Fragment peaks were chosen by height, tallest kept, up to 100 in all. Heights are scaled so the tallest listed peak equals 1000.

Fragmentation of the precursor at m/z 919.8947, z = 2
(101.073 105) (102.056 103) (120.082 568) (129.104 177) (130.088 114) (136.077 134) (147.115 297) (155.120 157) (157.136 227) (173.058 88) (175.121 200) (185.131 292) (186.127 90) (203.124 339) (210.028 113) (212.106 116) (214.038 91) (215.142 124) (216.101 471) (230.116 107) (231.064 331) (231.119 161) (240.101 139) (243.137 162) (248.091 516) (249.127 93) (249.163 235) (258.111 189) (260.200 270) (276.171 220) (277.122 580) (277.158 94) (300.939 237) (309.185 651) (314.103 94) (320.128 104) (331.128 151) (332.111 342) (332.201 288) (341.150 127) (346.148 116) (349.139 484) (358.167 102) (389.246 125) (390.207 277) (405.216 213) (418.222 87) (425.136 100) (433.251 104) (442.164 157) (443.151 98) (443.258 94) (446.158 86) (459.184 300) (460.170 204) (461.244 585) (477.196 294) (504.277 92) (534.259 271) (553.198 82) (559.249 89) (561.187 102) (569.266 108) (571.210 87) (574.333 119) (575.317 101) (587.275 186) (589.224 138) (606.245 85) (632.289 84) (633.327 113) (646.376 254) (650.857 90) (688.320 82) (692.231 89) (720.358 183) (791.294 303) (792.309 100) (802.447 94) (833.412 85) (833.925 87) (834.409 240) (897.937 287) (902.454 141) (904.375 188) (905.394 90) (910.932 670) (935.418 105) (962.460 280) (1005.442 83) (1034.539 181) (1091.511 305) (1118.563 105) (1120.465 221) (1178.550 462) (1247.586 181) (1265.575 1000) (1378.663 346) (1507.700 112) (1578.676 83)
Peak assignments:
y2 +ND	248.091
y3 +T	349.139
y4 +Q	477.196
y5 +E	606.245
y8 +TDL	935.418
b3 +[+27.9949]-VM[+15.9949]A	346.148
b7	791.294
b8 +L	904.375
b9 +T	1005.442
b10 +D	1120.465
y2-NH3	231.064
y3-H2O	331.128
y3-NH3	332.111
y4-H2O	459.184
y4-NH3	460.170
y5-NH3	589.224
Imm-Q	101.073
Imm-E	102.056
Possible identities:
* [+27.9949]-VM[+15.9949]ADSNELTDLEQTND, 0.70
* VM[+15.9949]ADS[+27.9949]NELTDLEQTND, 0.10
Protein: Exodeoxyribonuclease 7 small subunit (xseB, A0AB35G0P5); Species: Leuconostoc gelidum

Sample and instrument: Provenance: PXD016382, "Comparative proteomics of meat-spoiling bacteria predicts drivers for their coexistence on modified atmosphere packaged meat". Sample details: material: bacterial cells; medium: meat simulation medium; time: exponential growth phase. Proteins were cut into peptides with trypsin. The measurements used Q Exactive HF-X as the mass spectrometer and HCD for fragmentation.